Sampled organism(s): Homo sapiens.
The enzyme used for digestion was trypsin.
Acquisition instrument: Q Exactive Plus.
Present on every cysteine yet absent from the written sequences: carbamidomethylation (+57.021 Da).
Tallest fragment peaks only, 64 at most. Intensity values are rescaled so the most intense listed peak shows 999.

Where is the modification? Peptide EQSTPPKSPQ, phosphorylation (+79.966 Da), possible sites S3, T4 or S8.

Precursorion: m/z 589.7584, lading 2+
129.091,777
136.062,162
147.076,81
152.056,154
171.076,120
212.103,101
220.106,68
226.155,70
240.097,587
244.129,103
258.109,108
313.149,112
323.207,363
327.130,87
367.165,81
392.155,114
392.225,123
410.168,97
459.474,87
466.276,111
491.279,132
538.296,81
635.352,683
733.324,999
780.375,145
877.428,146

The site turns out to be S8: EQSTPPKS[Phospho]PQ. The observation of y6^2 at 367.165 and y6 at 733.324 is consistent with S8 and inconsistent with T4. For y6^2 at 367.165 and y6 at 733.324, S8 gives a match and placement on S3 gives none.

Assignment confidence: 0.99
Peak labels: y1 at 147.08 | y2 at 244.13 | y6 at 733.32 | y6^2 at 367.17 | b2 at 258.11 | y3-98 at 313.15 | y5-98 at 538.30 | y6-98 at 635.35 | b2-18 at 240.10 | b3-18 at 327.13 | int. PK at 226.16 | int. PPK at 323.21